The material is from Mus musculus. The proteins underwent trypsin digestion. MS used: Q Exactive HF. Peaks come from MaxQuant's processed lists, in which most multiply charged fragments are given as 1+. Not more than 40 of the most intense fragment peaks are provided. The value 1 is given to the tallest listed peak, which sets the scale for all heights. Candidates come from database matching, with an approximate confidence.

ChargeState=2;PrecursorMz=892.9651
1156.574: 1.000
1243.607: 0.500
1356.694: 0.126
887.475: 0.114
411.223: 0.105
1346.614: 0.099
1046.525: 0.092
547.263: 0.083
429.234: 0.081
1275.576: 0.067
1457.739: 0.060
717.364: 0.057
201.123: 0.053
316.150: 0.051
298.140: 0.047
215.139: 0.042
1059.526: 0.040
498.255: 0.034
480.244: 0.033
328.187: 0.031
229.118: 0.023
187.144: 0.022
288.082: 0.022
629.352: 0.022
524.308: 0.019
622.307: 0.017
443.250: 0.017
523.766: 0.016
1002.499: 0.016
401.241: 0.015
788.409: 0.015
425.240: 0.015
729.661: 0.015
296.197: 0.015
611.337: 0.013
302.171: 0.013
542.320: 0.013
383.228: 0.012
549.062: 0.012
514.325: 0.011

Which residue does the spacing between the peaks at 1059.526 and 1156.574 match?
The gap is 97.048, which matches proline (P), residue mass 97.053.

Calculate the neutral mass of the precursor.
1783.916 Da, the result of (m/z minus 1.00728) times 2.

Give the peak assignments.
- 547.263: y4
- 717.364: y6 +GI
- 788.409: y7 +A
- 887.475: y8 +V
- 1002.499: y9 +D
- 1059.526: y10 +G
- 1156.574: y11 +P
- 1243.607: y12 +S
- 622.307: y12^2
- 1356.694: y13 +L
- 1457.739: y14 +T
- 229.118: b2 +LD
- 328.187: b3 +V
- 429.234: b4 +T
- 542.320: b5 +L
- 629.352: b6 +S
- 411.223: b4-H2O
- 524.308: b5-H2O
- 611.337: b6-H2O
- 201.123: a2
- 401.241: a4
- 514.325: a5
- 187.144: TL-CO internal
- 215.139: TL internal
- 298.140: DVT-H2O internal
- 302.171: TLS internal
- 316.150: DVT internal

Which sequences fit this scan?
{"LDVTLSPGDVAGIGWER": 0.99}